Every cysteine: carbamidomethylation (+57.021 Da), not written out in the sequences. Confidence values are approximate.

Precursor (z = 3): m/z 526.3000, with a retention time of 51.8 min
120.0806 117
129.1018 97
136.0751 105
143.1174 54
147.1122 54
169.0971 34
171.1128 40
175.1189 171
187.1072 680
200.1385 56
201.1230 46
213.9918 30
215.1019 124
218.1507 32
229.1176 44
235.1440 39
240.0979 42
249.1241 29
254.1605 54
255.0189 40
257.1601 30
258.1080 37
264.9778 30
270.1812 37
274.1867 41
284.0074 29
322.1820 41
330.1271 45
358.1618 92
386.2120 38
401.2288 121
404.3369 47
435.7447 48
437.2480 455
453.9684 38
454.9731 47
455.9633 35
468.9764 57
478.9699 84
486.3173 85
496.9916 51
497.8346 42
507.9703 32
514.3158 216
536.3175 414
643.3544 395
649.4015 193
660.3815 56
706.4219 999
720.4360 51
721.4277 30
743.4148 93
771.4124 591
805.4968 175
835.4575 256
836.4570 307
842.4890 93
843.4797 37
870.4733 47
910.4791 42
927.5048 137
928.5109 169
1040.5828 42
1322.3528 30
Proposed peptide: RPFIEQVGLVYVR picked at isotope +1 [90%]
Modified residues: none; Formula: C74H118N20O18; Share of listed intensity explained: 65%; Source protein: RNA helicase aquarius (AQR, O60306); Organism: Homo sapiens
Annotated peaks: 120.0806 (imm. F), 136.0751 (imm. Y), 143.1174 (int. GL-28), 171.1128 (int. GL), 175.1189 (y1), 240.0979 (int. EQ-18), 254.1605 (b2), 257.1601 (y2-17), 258.1080 (int. EQ), 270.1812 (int. VGL), 274.1867 (y2), 322.1820 (b5^2), 386.2120 (b6^2), 401.2288 (b3), 435.7447 (b7^2), 437.2480 (y3), 486.3173 (a4), 514.3158 (b4), 536.3175 (y4), 643.3544 (b5), 649.4015 (y5), 706.4219 (y6), 743.4148 (a6), 771.4124 (b6), 805.4968 (y7), 842.4890 (a7), 870.4733 (b7), 910.4791 (b8-17), 927.5048 (b8), 928.5109 (b8 iso1), 1040.5828 (b9)

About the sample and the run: Sample origin: Homo sapiens. The enzyme used for digestion was trypsin. Fragmented by HCD.